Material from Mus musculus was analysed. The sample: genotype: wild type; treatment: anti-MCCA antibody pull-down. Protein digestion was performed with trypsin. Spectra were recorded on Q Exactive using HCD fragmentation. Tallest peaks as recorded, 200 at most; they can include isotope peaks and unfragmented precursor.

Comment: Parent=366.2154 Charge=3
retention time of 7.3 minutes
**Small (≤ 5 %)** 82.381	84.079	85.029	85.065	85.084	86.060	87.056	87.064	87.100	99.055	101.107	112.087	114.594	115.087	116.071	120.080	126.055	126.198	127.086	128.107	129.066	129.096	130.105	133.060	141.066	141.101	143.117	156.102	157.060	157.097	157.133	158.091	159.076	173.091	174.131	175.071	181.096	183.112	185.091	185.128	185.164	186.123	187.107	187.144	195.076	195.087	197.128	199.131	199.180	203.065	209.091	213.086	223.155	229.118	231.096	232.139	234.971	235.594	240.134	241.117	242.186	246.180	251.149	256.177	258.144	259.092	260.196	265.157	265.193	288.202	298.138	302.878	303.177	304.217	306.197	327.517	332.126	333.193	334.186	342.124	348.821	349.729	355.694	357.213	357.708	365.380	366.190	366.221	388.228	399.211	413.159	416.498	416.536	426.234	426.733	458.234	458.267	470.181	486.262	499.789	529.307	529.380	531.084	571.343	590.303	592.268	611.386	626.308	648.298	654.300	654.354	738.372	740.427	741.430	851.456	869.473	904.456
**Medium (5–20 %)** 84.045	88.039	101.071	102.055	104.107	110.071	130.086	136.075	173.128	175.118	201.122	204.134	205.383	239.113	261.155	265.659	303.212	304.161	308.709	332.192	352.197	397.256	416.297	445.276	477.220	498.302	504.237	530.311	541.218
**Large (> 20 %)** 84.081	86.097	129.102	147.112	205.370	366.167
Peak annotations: 147.112 [y1]; 260.196 [y2]; 397.256 [y3]; 199.131 [y3++]; 498.302 [y4]; 611.386 [y5]; 306.197 [y5++]; 740.427 [y6]; 869.473 [y7]; 333.193 [y8+++]; 357.213 [b3]; 486.262 [b4]; 129.102 [y1-H2O]; 130.086 [y1-NH3]; 242.186 [y2-H2O]; 851.456 [y7-H2O]; 426.234 [y7-H2O++]; 334.186 [ITH-H2O internal]; 352.197 [ITH internal]; 84.045 [immonium E-H2O]; 84.081 [immonium K-NH3]; 86.097 [immonium L/I]; 101.107 [immonium K]; 102.055 [immonium E]; 110.071 [immonium H]; 85.084 [immonium K-NH3 isotope]; 87.100 [immonium L/I isotope]; 130.105 [y1-H2O isotope]; 426.733 [y7-H2O++ isotope]; 741.430 [y6 isotope]
Sequence: VKEEITHIK (99%)
PTMs: none
Theoretical neutral mass: 1095.6288 Da
Bonds covered: 8 of 8
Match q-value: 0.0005
Protein: Xin actin-binding repeat-containing protein 2 (Xirp2, Q4U4S6)
Residues: 2748-2756
Order not fixed by the main ion series: none
Apparently also in the isolation window: M[Oxidation]GHAGAIIAGGK (3+), giving 204.134 [y2]; 261.155 [y3]; 332.192 [y4]; 342.124 [b3]; 413.159 [b4]; 445.276 [y5]; 470.181 [b5]; 541.218 [b6]; 654.300 [b7]